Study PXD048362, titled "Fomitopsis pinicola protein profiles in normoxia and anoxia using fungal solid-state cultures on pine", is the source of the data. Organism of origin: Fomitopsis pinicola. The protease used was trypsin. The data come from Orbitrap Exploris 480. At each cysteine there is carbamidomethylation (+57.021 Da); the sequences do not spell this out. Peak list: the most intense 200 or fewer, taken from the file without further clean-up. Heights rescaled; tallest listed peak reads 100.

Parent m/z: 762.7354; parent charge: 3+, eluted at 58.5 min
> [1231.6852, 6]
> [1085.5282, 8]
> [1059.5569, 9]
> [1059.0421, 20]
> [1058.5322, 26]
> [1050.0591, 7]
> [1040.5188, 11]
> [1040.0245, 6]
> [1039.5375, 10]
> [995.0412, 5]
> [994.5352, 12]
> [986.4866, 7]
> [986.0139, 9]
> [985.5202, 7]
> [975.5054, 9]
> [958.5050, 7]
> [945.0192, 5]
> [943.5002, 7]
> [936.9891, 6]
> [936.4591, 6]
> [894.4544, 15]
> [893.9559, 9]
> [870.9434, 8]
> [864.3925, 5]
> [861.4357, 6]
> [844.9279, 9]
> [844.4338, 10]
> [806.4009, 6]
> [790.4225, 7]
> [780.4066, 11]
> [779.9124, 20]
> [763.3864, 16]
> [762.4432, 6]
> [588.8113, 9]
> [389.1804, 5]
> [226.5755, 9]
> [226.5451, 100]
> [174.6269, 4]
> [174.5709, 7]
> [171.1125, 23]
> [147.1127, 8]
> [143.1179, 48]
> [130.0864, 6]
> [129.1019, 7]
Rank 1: AVETEANRDVLLNAHLYMVK
Confidence: fairly high, 90%
Modifications: none | Chemical formula: C100H164N28O31S | Calculated mass: 2285.1838 Da | Mass error: +0.2 ppm | Explained intensity: 25% | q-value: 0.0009 | Neutral mass: 2285.184 Da | Residues whose order the peaks leave open: A1-V2, E3-T4, E5-V10, N13-A14, H15-V19
Matched peaks: 129.1019 is y1-H2O, 130.0864 is y1-NH3, 143.1179 is a2, 147.1127 is y1, 171.1125 is b2, 790.4225 is y6, 844.4338 is y7-NH3, 943.5002 is y16²⁺, 975.5054 is y8, 1085.5282 is b10